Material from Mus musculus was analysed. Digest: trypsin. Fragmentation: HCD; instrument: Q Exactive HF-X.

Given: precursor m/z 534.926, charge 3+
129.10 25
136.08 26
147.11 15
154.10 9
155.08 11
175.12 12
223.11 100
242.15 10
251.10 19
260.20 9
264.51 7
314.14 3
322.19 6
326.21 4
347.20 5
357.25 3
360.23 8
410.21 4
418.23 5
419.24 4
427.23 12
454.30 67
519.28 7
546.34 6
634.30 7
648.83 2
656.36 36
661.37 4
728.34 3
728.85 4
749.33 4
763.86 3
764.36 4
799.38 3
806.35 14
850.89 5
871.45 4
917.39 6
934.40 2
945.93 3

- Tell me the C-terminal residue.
  Lysine, K.

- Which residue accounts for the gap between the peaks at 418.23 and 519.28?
  Measured gap 101.05 versus residue mass 101.05: a match to threonine (T).

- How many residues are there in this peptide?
  A total of 15 residues.

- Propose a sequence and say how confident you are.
  LQGQLEQGDDTAAEK (0.99)

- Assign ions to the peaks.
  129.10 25 y1-H2O
136.08 26 unassigned
147.11 15 y1
154.10 9 unassigned
155.08 11 unassigned
175.12 12 unassigned
223.11 100 unassigned
242.15 10 b2
251.10 19 unassigned
260.20 9 unassigned
264.51 7 unassigned
314.14 3 unassigned
322.19 6 unassigned
326.21 4 unassigned
347.20 5 y3
357.25 3 unassigned
360.23 8 unassigned
410.21 4 b4-NH3
418.23 5 y4
419.24 4 unassigned
427.23 12 b4
454.30 67 unassigned
519.28 7 y5
546.34 6 unassigned
634.30 7 y6
648.83 2 unassigned
656.36 36 unassigned
661.37 4 unassigned
728.34 3 unassigned
728.85 4 unassigned
749.33 4 y7
763.86 3 unassigned
764.36 4 unassigned
799.38 3 unassigned
806.35 14 y8
850.89 5 unassigned
871.45 4 unassigned
917.39 6 y9-NH3
934.40 2 unassigned
945.93 3 unassigned

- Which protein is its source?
  ATP-binding cassette sub-family F member 1 (Abcf1, Q6P542), residues 389 to 403.

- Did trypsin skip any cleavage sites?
  Missed cleavages: none.

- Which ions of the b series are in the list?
  b2 and b4.